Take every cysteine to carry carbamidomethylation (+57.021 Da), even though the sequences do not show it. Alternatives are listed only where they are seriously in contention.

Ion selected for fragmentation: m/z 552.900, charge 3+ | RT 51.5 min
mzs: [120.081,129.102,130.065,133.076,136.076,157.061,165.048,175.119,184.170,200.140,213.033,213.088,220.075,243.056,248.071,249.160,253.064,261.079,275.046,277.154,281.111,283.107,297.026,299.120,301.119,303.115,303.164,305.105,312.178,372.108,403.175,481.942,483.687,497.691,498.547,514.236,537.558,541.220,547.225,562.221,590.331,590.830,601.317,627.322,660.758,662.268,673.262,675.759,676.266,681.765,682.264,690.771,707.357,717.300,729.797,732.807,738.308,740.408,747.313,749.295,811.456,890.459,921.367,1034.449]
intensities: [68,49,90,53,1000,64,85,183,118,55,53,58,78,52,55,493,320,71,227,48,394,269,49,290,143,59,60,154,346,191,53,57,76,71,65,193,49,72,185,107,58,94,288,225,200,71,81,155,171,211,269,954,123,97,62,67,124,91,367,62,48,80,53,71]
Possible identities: no confident match
Precursor neutral mass: 1655.678 Da

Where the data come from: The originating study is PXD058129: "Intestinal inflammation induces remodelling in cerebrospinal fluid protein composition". The sample material stems from Mus musculus. Sample conditions: material: cerebrospinal fluid; extract: ENRICH-iST bead enrichment. The sample was digested using trypsin. Instrument | Q Exactive.